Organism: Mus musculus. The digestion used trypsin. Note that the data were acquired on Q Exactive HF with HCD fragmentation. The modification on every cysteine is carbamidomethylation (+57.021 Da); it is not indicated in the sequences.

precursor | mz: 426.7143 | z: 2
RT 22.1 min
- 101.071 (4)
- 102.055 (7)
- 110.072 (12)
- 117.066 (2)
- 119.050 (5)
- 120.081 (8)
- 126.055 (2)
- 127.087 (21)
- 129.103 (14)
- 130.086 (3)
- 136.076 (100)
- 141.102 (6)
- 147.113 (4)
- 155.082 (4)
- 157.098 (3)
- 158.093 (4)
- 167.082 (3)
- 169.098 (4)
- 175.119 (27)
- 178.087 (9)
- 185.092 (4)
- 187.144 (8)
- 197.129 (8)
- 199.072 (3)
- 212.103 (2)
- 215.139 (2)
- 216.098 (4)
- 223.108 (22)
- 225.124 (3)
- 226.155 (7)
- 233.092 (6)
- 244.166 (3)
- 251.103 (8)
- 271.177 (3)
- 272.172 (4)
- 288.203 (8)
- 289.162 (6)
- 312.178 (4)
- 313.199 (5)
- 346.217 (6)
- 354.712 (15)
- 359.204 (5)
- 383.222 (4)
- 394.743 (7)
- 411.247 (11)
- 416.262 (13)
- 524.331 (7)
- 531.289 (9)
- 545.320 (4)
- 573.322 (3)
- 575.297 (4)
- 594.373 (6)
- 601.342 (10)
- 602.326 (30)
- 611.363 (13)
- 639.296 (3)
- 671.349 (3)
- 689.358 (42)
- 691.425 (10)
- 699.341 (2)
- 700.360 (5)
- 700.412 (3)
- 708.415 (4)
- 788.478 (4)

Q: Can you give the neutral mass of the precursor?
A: Applying (m/z − 1.00728) × 2 yields 851.414 Da.

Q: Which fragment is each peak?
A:
- 101.071: immonium Q
- 136.076: immonium Y
- 158.093: y1-NH3
- 175.119: y1
- 223.108: a2
- 233.092: b2-H2O
- 251.103: b2
- 271.177: y2-NH3
- 288.203: y2
- 416.262: y3
- 531.289: y4
- 602.326: y5
- 671.349: y6-H2O
- 689.358: y6

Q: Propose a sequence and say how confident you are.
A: YSADQIR
P(correct): 99%

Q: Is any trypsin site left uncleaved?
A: No, none.

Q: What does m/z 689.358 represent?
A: That's y6 at m/z 689.358, in other words the last 6 residues (SADQIR), charge 1+.